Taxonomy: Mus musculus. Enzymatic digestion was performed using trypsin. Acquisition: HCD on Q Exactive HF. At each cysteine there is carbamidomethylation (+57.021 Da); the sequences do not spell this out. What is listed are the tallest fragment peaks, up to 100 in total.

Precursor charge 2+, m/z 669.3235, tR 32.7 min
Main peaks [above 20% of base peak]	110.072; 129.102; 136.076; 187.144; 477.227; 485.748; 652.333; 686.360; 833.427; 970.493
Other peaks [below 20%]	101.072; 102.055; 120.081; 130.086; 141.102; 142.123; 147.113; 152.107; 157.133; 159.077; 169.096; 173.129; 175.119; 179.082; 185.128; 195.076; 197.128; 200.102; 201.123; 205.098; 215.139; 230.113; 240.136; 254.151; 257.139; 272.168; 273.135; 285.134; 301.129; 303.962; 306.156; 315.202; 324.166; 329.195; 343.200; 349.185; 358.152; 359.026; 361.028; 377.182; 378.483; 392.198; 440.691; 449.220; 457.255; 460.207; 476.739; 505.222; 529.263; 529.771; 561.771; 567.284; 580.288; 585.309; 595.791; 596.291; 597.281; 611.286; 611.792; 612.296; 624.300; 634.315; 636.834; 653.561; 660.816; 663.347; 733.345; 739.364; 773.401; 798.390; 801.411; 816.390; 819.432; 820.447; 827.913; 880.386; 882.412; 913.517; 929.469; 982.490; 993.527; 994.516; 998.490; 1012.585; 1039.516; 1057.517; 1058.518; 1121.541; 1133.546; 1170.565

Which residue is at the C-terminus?
Arginine, symbol R.

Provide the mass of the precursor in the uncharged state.
1336.632 Da, where the mass equals 2 times (m/z − 1.00728).

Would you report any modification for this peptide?
The answer is no.

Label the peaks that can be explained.
175.119 is y1 | 272.168 is y2 | 329.195 is y3 | 457.255 is y4 | 585.309 is y5 | 686.360 is y6 | 833.427 is y7 | 970.493 is y8 | 485.748 is y8++ | 1133.546 is y9 | 567.284 is y9++ | 595.791 is y10++ | 205.098 is b2 | 505.222 is b4 | 816.390 is y7-NH3 | 476.739 is y8-H2O++ | 477.227 is y8-NH3++ | 660.816 is precursor-NH3++ | 230.113 is int. TQ | 257.139 is int. HF-CO | 273.135 is int. YH-CO | 285.134 is int. HF | 301.129 is int. YH | 358.152 is int. GYH | 377.182 is int. FTQ | 101.072 is imm. Q | 110.072 is imm. H | 120.081 is imm. F | 136.076 is imm. Y

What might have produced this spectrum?
FGYHFTQQGPR (99%)

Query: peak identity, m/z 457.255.
m/z 457.255: y4, the last 4 residues (QGPR), charge 1+.

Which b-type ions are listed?
b2 and b4.

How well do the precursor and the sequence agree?
theoretical_mz=669.3229; error=+0.9 ppm.

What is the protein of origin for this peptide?
Tropomodulin-1 (Tmod1, P49813), residues 315 to 325; it is shared, with other genes numbering 1.